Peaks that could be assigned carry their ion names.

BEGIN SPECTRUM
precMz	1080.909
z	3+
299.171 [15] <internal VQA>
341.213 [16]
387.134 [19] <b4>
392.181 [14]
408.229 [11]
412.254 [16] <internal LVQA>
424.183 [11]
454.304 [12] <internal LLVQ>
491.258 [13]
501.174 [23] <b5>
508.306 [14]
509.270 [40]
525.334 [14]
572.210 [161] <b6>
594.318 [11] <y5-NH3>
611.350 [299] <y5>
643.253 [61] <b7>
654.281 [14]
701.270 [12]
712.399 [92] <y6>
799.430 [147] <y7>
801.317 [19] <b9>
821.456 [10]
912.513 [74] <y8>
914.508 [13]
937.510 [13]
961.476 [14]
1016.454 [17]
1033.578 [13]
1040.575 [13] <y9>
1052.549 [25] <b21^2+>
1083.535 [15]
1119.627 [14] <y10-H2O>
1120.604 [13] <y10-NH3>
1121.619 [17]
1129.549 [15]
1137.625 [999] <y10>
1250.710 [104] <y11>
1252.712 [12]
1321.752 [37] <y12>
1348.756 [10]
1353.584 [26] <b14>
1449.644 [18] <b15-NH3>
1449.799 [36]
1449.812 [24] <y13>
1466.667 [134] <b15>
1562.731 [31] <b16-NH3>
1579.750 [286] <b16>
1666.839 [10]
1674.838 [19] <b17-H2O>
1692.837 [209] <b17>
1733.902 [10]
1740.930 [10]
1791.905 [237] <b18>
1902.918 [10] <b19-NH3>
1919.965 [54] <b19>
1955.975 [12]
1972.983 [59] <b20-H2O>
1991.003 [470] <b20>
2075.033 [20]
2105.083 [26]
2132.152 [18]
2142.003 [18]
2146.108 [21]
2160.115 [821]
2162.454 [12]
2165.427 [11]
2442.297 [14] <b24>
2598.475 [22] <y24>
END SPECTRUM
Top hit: C[+39.9949]AATNAAGTTQSHVLLLVQALPQISTPPEIR
How sure: moderate
Other contenders: none in contention
Precursor neutral mass: 3239.705 Da

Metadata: Origin (species): Mus musculus. Sample conditions: material: sperm from caudal epididymis; time: 8 weeks old; multiplexed genotypes: Tmem232 knockout and wild type. The protein sample was treated with trypsin for digestion. Tandem mass spectra were obtained on timsTOF Pro. Multiply charged fragments may be listed at their singly charged m/z, since the data were charge-deconvoluted.